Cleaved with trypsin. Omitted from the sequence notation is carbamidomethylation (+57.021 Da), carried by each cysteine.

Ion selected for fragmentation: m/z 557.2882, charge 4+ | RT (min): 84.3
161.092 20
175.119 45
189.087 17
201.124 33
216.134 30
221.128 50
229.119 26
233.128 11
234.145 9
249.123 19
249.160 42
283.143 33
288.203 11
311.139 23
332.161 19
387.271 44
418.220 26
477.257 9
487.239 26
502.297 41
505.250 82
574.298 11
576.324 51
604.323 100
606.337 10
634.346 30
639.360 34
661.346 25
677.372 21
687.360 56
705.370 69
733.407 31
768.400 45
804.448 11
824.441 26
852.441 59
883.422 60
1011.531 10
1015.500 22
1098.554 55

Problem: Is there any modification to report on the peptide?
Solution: No modifications to list.

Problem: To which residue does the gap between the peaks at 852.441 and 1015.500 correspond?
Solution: Between the peaks lies a gap of 163.059, matching tyrosine (Y), for which the residue mass is 163.063.

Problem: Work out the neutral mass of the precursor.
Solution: From (m/z − 1.00728) × 4 we get 2225.124 Da.

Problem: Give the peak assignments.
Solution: [(175.119, "y1"), (288.203, "y2"), (387.271, "y3"), (502.297, "y4"), (639.360, "y5"), (768.400, "y6"), (883.422, "y7"), (1011.531, "y8"), (1098.554, "y9"), (418.220, "b3"), (505.250, "b4"), (604.323, "b5"), (705.370, "b6"), (852.441, "b7"), (1015.500, "b8"), (487.239, "b4-18"), (687.360, "b6-18"), (477.257, "a4"), (576.324, "a5"), (677.372, "a6"), (824.441, "a7"), (201.124, "int. VT"), (216.134, "int. SK"), (221.128, "int. TF-28"), (249.123, "int. TF"), (283.143, "int. FY-28"), (311.139, "int. FY")]

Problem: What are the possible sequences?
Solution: RNFSVTFYLSKDEHDVLR - very strong

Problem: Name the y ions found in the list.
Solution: y1, y2, y3, y4, y5, y6, y7, y8 and y9.

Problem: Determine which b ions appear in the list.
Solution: b3, b4, b5, b6, b7 and b8.